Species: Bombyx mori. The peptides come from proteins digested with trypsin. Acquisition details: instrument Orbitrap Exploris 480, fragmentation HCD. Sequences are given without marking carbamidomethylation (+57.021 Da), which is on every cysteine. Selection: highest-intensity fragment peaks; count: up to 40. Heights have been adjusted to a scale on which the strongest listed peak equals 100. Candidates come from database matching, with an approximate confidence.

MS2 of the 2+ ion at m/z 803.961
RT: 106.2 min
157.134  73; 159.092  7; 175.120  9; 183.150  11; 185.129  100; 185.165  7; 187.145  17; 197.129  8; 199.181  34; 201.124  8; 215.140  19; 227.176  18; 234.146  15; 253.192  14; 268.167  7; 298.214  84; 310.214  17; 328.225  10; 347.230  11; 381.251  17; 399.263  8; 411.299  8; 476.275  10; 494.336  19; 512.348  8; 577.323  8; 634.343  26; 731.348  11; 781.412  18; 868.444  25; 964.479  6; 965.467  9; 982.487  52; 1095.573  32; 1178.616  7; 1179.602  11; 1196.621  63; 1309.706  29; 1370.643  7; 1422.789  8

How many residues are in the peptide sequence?
Residues: 15.

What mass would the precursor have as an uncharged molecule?
1605.907 Da, from (m/z − 1.00728) × 2.

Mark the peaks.
157.13: a(2); 185.13: b(2); 187.15: int IT-CO; 197.13: int IT-H2O; 199.18: int II-CO; 201.12: int LS; 215.14: int IT; 227.18: int II; 234.15: y(2); 298.21: b(3); 310.21: int IIT-H2O; 328.23: int IIT; 347.23: y(3); 411.30: b(4); 476.28: y(4); 494.34: b(5)-H2O; 512.35: b(5); 577.32: y(5); 634.34: y(6); 781.41: y(7); 868.44: y(8); 964.48: y(9)-H2O; 965.47: y(9)-NH3; 982.49: y(9); 1095.57: y(10); 1178.62: y(11)-H2O; 1179.60: y(11)-NH3; 1196.62: y(11); 1309.71: y(12); 1422.79: y(13)

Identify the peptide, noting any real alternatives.
#1 AIIITINSFGTELSK - very high

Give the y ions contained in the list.
y2, y3, y4, y5, y6, y7, y8, y9, y10, y11, y12 and y13.

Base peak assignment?
At m/z 185.129 the ion is b(2), which denotes the first 2 residues (AI), charge 1+.

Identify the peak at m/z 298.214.
The peak at m/z 298.214 is assigned to b(3), which represents the first 3 residues (AII), charge 1+.

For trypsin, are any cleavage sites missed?
There are none.